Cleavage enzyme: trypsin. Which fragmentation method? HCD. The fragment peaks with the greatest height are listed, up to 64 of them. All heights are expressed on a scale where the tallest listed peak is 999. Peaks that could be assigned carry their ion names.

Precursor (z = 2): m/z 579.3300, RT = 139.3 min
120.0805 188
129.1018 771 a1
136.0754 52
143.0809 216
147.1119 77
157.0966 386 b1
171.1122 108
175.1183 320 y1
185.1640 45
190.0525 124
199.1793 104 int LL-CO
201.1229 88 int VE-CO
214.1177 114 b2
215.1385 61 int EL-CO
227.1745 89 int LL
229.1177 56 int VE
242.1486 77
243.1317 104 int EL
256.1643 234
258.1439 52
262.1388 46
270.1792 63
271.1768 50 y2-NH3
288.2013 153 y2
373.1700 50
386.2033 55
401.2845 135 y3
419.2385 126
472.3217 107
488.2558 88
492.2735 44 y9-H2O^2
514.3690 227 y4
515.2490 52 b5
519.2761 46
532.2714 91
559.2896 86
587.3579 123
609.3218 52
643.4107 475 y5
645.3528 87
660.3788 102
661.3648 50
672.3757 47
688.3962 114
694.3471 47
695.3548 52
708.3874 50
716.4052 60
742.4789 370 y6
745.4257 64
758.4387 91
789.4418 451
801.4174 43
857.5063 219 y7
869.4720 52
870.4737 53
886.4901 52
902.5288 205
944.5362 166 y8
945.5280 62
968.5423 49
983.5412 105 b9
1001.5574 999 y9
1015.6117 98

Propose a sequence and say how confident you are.
(carb)-IGSDVELLLR (very strong)